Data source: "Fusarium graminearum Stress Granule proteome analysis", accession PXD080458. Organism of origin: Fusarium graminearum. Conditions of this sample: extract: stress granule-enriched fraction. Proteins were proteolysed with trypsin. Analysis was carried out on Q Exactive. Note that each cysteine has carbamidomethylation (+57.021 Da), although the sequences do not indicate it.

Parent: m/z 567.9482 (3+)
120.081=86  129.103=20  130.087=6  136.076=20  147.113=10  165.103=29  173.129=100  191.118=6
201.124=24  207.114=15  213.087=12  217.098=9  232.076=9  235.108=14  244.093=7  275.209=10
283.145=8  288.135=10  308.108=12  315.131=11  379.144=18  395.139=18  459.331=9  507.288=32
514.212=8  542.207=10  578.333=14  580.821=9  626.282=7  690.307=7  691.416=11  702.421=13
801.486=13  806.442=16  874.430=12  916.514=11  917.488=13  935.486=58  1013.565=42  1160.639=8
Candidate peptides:
1. FCAYFPDVNEAIKK	very high
PTMs: only the fixed ones
Error: -0.3 ppm
Share of listed intensity explained: 58%
Backbone bonds with an ion: 10 of 13
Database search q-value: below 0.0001
Protein: BAR domain-containing protein (FUG_LOCUS511780, A0A2H3HMQ9)
Organism: Gibberella zeae
Precursor neutral mass: 1700.823 Da
Stretches of unproven order: F1-C2, N9-E10, A11-I12
Labelled peaks:
120.081	imm. F
129.103	y1-H2O
130.087	y1-NH3
136.076	imm. Y
147.113	y1
207.114	int(AY-CO)
213.087	int(PD)
232.076	int(CA)
235.108	int(AY)
244.093	int(NE)
275.209	y2
308.108	b2
315.131	int(NEA)
379.144	b3
395.139	int(CAY)
459.331	y4
507.288	y9²⁺
514.212	a4
542.207	b4
580.821	y10²⁺
626.282	int(PDVNEA)
702.421	y6
801.486	y7
916.514	y8
1013.565	y9
1160.639	y10